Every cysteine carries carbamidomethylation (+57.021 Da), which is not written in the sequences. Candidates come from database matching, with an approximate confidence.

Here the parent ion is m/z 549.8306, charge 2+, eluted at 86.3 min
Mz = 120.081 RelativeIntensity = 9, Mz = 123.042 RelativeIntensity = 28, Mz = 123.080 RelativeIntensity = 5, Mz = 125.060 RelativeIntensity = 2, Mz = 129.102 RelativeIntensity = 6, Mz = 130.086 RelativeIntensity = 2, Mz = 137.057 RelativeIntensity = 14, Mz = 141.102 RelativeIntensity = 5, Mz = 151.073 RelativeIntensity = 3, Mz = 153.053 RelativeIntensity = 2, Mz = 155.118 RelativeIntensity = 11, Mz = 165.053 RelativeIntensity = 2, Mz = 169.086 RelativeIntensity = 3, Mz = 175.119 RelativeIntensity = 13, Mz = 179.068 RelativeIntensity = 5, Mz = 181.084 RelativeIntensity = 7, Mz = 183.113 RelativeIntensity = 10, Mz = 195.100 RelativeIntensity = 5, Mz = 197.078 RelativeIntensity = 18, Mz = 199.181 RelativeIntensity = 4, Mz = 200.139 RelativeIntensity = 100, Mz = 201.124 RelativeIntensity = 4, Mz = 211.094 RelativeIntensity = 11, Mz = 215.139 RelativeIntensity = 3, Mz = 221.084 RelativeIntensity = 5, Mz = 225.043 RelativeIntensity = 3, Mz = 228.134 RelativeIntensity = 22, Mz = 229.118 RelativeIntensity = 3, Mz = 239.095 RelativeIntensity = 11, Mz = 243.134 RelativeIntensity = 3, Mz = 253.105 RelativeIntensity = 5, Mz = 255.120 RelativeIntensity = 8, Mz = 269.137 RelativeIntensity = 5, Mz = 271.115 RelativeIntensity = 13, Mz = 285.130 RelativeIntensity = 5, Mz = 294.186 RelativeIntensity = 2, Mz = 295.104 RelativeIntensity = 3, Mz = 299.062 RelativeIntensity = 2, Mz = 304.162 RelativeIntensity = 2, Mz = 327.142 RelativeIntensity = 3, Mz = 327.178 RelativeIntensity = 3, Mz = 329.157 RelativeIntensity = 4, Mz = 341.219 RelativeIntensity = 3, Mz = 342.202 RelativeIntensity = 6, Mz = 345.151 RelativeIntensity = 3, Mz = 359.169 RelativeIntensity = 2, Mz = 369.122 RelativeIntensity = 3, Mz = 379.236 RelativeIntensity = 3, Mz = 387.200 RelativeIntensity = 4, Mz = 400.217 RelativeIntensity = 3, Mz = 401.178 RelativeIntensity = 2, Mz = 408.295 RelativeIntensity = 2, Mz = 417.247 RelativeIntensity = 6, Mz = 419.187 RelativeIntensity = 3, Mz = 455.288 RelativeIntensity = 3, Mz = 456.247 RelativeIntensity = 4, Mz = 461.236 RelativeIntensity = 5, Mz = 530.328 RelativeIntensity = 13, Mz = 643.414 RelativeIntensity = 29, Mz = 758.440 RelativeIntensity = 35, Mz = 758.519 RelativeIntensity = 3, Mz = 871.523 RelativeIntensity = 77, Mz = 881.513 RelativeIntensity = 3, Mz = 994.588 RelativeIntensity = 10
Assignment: NILDIILER - 99%
PTMs: none
Calculated monoisotopic mass: 1097.6445 Da
Precursor mass error: +2.0 ppm
Matched intensity: 55%
Bond coverage: 7 of 8
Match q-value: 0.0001
Source protein: Uncharacterized protein (EHI_129860, C4M5Q3)
Protein positions: 228-236
Order taken from the database: N1-I2
What each peak is: y1 175.119, a2 200.139, int LD-28 201.124, int LE-28 215.139, b2 228.134, int LD 229.118, int LE 243.134, y2 304.162, b3 341.219, int ILD 342.202, y3-17 400.217, y3 417.247, int ILDI 455.288, b4 456.247, y4 530.328, y5 643.414, y6 758.440, y7 871.523

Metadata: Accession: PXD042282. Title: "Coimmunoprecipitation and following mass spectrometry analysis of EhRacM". Derived from Entamoeba histolytica HM-1:IMSS. Sample conditions: strain: HM-1:IMSS; material: trophozoites; genotype: HA-EhRacM overexpression; treatment: DSP crosslinking; medium: BIS medium; extract: anti-HA co-immunoprecipitation eluate. The enzyme used for digestion was trypsin. Mass spectrometer: Orbitrap Fusion Lumos.